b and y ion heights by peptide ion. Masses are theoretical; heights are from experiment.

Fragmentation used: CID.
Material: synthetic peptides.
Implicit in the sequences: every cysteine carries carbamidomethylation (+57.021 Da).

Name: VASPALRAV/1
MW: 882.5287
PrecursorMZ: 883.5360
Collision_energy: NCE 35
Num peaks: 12
258.145 1 b3
345.224 4 y3
355.198 1 b4
426.235 5 b5
458.309 1 y4
529.346 2 y5
539.319 8 b6
626.398 26 y6
695.420 83 b7
713.430 12 y7
766.457 25 b8
784.468 100 y8

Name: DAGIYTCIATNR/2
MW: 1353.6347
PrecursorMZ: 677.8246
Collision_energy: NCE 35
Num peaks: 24
187.071 1 b2
244.093 11 b3
289.162 5 y2
357.177 20 b4
390.210 21 y3
418.208 1 y7++
461.247 21 y4
499.740 4 y8++
520.240 15 b5
556.282 4 y9++
574.331 7 y5
584.793 13 y10++
620.311 2 y11++
621.288 11 b6
734.361 17 y6
781.319 3 b7
835.409 36 y7
894.403 14 b8
965.440 18 b9
998.472 100 y8
1066.487 6 b10
1111.556 2 y9
1168.578 2 y10
1180.530 2 b11

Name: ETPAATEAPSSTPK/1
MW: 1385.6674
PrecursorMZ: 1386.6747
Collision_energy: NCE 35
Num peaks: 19
432.245 2 y4
470.225 5 b5
519.277 3 y5
571.272 1 b6
616.330 100 y6
687.367 59 y7
700.315 4 b7
771.352 26 b8
816.410 16 y8
868.405 4 b9
917.457 21 y9
955.437 5 b10
988.495 20 y10
1042.469 7 b11
1059.532 3 y11
1143.516 21 b12
1156.584 81 y12
1240.569 1 b13
1257.632 26 y13